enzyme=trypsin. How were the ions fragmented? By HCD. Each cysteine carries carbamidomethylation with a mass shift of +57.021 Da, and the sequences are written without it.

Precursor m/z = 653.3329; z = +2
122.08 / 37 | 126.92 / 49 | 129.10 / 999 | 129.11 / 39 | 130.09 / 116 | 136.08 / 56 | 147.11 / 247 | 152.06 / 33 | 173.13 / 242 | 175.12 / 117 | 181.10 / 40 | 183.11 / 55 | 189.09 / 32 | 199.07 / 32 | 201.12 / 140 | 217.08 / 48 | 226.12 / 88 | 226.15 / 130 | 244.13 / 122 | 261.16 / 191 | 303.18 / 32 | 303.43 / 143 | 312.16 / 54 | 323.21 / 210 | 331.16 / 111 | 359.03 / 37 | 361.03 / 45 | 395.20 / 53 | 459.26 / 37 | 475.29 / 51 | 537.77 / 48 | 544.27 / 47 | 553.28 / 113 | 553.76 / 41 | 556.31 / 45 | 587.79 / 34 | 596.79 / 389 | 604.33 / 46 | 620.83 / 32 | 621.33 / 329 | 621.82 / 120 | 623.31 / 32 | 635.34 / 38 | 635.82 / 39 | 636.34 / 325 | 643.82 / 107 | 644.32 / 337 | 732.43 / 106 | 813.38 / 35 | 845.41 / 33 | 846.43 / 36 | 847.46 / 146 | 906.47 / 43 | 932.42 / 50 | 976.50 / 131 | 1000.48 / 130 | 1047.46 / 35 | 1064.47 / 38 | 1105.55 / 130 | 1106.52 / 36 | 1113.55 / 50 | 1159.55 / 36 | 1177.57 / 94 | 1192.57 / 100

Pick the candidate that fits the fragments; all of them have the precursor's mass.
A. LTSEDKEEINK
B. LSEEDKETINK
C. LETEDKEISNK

B

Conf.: confident, 99%
Peak labels:
147.11  y1
261.16  y2
475.29  y4
604.33  y5
732.43  y6
847.46  y7
976.50  y8
1105.55  y9
553.28  y9++
1192.57  y10
596.79  y10++
201.12  b2
932.42  b8
1159.55  b10
129.10  y1-H2O
130.09  y1-NH3
244.13  y2-NH3
544.27  y9-H2O++
587.79  y10-H2O++
183.11  b2-H2O
312.16  b3-H2O
173.13  a2
644.32  prec-H2O++
189.09  int SE-CO
199.07  int SE-H2O
217.08  int SE